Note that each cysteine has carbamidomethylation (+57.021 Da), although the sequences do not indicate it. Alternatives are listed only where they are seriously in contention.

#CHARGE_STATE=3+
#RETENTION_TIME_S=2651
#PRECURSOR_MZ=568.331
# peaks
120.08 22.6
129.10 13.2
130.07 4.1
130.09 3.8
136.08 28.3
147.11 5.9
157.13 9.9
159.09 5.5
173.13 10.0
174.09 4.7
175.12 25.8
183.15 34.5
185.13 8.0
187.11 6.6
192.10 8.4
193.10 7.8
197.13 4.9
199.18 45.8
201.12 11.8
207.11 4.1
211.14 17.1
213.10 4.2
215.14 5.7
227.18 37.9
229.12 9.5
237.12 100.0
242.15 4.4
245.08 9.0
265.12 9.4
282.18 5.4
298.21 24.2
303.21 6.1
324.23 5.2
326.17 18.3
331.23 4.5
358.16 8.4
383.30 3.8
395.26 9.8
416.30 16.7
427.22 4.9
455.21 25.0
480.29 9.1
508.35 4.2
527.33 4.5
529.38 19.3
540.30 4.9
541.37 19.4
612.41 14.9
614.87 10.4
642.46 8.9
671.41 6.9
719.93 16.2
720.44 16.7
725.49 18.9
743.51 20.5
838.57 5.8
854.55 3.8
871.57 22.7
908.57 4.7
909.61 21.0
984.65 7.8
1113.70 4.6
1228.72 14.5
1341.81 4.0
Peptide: TYPLDEIQTLILKR
Confidence in the match: firm
Modified residues: none
Molecular formula: C78H131N19O23
Backbone bonds with an ion: 12 of 13
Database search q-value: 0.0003
Measured neutral mass: 1701.971 Da
Peak assignments: a2 = 237.12 | internal-LI-CO = 199.18 | internal-LI = 227.18 | internal-PL-CO = 183.15 | imm(Y) = 136.08 | y1 = 175.12 | internal-PLDE = 455.21 | y7 = 871.57 | y6 = 743.51 | y4 = 529.38 | internal-PLD = 326.17 | internal-PL = 211.14 | y12^2+i = 720.44 | y3 = 416.30 | y12^2 = 719.93 | y10 = 1228.72 | internal-LD-CO = 201.12 | y10^2 = 614.87 | internal-LD = 229.12 | b2 = 265.12 | y12^3 = 480.29 | internal-DE = 245.08 | y5 = 642.46 | internal-LDE = 358.16 | y8 = 984.65 | y11^2 = 671.41 | y2 = 303.21 | internal-TL = 215.14 | internal-TL-H2O = 197.13 | y9 = 1113.70 | internal-IQ = 242.15 | y11 = 1341.81 | y7-NH3 = 854.55

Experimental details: The peptides come from proteins digested with trypsin. Fragmentation: HCD; instrument: Q Exactive.